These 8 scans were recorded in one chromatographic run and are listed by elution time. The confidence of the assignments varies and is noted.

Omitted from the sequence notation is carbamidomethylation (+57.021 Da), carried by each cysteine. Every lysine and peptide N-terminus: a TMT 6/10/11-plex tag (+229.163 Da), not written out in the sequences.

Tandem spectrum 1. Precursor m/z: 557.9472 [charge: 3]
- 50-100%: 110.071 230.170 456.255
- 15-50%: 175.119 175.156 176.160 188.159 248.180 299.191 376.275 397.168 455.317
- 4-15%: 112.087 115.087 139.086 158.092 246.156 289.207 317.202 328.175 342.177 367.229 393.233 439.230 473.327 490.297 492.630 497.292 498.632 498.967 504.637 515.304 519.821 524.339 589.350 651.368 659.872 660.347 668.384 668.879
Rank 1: no reliable match

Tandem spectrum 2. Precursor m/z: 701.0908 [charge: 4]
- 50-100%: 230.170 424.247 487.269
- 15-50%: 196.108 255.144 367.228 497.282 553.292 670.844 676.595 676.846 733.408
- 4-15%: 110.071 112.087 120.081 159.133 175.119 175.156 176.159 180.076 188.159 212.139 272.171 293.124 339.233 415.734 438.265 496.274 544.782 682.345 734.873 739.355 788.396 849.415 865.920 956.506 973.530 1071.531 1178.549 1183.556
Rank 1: unknown

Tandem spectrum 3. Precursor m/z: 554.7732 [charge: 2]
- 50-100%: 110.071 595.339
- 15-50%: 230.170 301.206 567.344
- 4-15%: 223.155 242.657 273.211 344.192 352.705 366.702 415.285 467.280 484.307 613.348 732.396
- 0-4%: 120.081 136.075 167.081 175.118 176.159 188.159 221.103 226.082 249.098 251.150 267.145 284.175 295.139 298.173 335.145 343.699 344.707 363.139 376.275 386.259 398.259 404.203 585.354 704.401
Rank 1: APS(+79.97)QSGPR
Posterior probability: 20%
Competing matches: APSQS(+79.97)GPR 5%; anything else 75%
These differ only in where the modification sits.
Peaks accounted for, taking the likeliest candidate: y1 at 175.12; cleaved tag at 230.17; a1 at 273.21; b1 at 301.21; b2 at 398.26; b3-H3PO4 at 467.28; b4-H3PO4 at 595.34

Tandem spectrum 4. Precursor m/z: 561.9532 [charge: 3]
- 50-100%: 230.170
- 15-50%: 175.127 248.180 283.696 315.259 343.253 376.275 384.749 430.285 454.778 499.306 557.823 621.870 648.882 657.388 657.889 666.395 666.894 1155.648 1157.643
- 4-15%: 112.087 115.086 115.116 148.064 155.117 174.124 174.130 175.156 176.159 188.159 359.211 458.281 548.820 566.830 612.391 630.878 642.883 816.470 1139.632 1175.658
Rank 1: no confident match

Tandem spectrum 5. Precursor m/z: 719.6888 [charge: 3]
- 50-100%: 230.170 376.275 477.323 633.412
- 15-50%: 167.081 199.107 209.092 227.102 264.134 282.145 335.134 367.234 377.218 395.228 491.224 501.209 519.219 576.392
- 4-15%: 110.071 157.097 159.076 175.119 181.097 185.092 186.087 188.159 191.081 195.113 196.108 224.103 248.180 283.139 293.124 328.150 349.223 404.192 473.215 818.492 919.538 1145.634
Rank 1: no confident match

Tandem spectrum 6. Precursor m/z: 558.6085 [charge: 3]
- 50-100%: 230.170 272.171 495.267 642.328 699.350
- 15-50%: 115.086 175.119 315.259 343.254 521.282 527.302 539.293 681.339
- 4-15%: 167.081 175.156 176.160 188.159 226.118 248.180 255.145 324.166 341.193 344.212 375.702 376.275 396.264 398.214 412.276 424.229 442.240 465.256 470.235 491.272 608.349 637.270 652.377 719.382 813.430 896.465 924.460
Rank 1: unknown

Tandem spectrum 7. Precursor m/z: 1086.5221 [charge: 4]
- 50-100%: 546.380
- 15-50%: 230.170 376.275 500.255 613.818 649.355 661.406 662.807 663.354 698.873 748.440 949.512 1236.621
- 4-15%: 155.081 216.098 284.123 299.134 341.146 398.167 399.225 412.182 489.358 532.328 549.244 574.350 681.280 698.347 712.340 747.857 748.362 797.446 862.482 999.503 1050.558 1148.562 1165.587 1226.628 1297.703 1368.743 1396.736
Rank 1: none found

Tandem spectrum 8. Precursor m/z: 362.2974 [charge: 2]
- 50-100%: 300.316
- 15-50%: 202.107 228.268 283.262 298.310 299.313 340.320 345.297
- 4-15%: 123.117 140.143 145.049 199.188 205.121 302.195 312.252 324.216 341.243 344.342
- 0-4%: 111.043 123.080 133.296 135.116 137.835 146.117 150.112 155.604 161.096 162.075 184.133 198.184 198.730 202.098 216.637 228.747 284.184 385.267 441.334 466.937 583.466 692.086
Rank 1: not identified

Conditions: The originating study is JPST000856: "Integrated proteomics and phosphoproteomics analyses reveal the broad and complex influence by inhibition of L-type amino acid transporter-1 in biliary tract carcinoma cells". This one is from Homo sapiens. Sample conditions: strain: KKU-100; material: biliary tract cancer cells; extract: IMAC phosphopeptide enrichment. The proteins underwent trypsin digestion. Analysis was carried out on Q Exactive.